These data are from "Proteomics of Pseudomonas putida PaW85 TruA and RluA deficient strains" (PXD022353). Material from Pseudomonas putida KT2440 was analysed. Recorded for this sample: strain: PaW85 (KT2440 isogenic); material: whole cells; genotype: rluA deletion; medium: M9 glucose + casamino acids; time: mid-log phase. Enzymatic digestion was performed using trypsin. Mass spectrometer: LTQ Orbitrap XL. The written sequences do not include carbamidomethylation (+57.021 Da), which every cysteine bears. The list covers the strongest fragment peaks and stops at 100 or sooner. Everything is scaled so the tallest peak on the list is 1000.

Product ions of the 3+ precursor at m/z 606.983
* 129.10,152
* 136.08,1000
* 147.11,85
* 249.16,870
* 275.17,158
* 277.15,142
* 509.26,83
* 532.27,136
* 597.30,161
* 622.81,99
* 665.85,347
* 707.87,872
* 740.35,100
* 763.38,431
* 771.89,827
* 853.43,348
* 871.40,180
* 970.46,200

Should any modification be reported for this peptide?
None to report.

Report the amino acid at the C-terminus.
Lysine, symbol K.

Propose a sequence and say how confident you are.
LYQGILNRDVDQEGAK
Match confidence: very likely, 90%

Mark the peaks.
m/z 147.11: y(1)
m/z 275.17: y(3)
m/z 532.27: y(5)
m/z 622.81: y(11)++
m/z 707.87: y(13)++
m/z 771.89: y(14)++
m/z 853.43: y(15)++
m/z 277.15: b(2)
m/z 129.10: y(1)-H2O
m/z 763.38: y(14)-NH3++
m/z 249.16: a(2)
m/z 136.08: imm. Y

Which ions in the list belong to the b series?
b2.